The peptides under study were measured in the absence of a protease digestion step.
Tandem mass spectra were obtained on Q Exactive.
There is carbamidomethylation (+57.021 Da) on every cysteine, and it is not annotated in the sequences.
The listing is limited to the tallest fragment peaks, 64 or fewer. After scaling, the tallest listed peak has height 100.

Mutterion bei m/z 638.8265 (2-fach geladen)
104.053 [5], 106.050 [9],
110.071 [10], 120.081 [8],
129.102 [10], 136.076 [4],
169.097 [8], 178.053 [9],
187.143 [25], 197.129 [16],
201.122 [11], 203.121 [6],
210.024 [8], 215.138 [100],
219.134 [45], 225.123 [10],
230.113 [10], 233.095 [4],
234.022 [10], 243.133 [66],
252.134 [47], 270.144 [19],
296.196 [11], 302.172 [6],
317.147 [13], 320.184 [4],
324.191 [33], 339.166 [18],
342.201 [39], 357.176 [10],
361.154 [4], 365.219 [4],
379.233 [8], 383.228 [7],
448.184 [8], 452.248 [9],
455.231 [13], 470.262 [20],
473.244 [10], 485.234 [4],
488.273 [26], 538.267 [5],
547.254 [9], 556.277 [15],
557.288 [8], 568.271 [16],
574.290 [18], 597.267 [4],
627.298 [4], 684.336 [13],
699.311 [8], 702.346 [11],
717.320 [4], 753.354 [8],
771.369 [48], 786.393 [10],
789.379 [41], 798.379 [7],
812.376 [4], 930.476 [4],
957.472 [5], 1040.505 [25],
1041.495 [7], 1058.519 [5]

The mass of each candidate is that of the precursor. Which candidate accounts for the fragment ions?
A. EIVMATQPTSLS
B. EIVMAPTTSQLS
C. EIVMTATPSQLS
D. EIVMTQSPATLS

D, namely EIVMTQSPATLS. Ion types: b and y; matched: 6 for A, 7 for B, 8 for C and 12 for D.

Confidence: 0.99
Fragment annotation: [(104.053, "immonium M"), (106.050, "y(1)"), (169.097, "int. PA"), (201.122, "y(2)-H2O"), (215.138, "a(2)"), (219.134, "y(2)"), (225.123, "b(2)-H2O"), (230.113, "int. TQ"), (233.095, "int. MT"), (243.133, "b(2)"), (252.134, "int. PAT-H2O"), (270.144, "int. PAT"), (302.172, "y(3)-H2O"), (317.147, "int. TQS"), (320.184, "y(3)"), (324.191, "b(3)-H2O"), (342.201, "b(3)"), (357.176, "int. SPAT"), (361.154, "int. MTQ"), (383.228, "int. PATL"), (448.184, "int. MTQS"), (455.231, "b(4)-H2O"), (470.262, "y(5)-H2O"), (473.244, "b(4)"), (488.273, "y(5)"), (556.277, "b(5)-H2O"), (557.288, "y(6)-H2O"), (574.290, "b(5)"), (684.336, "b(6)-H2O"), (702.346, "b(6)"), (771.369, "b(7)-H2O"), (786.393, "y(8)-H2O"), (789.379, "b(7)"), (957.472, "b(9)"), (1040.505, "b(10)-H2O"), (1041.495, "b(10)-NH3"), (1058.519, "b(10)")]